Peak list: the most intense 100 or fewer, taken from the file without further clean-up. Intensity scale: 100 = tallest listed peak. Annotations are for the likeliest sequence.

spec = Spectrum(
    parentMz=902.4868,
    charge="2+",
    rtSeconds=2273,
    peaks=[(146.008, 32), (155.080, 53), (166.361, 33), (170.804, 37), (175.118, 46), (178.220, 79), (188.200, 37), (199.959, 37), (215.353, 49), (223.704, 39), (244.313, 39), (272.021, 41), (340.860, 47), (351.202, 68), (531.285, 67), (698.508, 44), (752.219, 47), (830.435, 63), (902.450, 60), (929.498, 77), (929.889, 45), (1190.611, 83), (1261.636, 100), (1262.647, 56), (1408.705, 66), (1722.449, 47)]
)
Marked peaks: 175.118 is y_1; 531.285 is y_4; 830.435 is y_7; 929.498 is y_8; 1190.611 is y_10; 1261.636 is y_11; 1262.647 is y_11 isotope; 1408.705 is y_12
Ranked matches: {"KGPIFANFVLADEINR": "90%"}
Theoretical neutral mass: 1802.9679 Da; Precursor error: -4.9 ppm; Share of listed intensity explained: 40%; Backbone bonds with an ion: 7 of 15; Taxon: Flavobacterium johnsoniae

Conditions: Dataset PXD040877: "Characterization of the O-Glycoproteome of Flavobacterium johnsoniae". Sample from Flavobacterium johnsoniae UW101. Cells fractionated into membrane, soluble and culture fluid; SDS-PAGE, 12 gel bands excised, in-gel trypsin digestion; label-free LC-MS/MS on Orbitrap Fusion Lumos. Digestion: trypsin. Mass spectrometer used: Orbitrap Fusion Lumos.